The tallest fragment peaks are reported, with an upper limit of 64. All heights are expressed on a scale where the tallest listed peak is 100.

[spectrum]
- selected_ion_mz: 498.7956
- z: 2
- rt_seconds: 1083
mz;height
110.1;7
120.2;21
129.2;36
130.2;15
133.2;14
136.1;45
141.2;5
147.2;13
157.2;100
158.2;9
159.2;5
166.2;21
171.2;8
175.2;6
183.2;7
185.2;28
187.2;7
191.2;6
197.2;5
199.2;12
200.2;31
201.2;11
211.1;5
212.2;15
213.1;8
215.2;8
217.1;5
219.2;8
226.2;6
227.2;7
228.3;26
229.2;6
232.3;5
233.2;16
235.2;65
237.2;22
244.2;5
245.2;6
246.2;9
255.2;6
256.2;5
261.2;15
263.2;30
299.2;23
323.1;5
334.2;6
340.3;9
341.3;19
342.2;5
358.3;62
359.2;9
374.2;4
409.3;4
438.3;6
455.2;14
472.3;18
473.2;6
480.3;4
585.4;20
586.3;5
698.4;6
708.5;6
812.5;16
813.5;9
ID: AINIINPNK
Reliability: 99%
Modifications: none | Elemental formula: C44H77N13O13 | Calculated mass: 995.5764 Da | Backbone bonds with an ion: 7 of 8 | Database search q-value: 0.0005 | Source protein: Eukaryotic translation initiation factor 3 subunit A (414004, A0A7M7TFJ6) | Position in protein: 533-541
Peak assignments: 147.2 = y1+ | 261.2 = y2+ | 358.3 = y3+ | 472.3 = y4+ | 585.4 = y5+ | 698.4 = y6+ | 812.5 = y7+ | 185.2 = b2+ | 299.2 = b3+ | 129.2 = y1-H2O+ | 244.2 = y2-NH3+ | 340.3 = y3-H2O+ | 341.3 = y3-NH3+ | 157.2 = a2+ | 708.5 = a7+ | 359.2 = y3+ 13C | 473.2 = y4+ 13C | 586.3 = y5+ 13C | 813.5 = y7+ 13C

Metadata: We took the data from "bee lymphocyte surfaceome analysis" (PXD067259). Taxonomy: Apis mellifera. Sample details: material: hemocytes; extract: cell-surface tryptic shaving peptides. The digestion used trypsin. The peptide ions were fragmented by HCD; the mass spectrometer was Orbitrap Exploris 240. Fragments were measured at unit resolution, so match them within 0.5 m/z.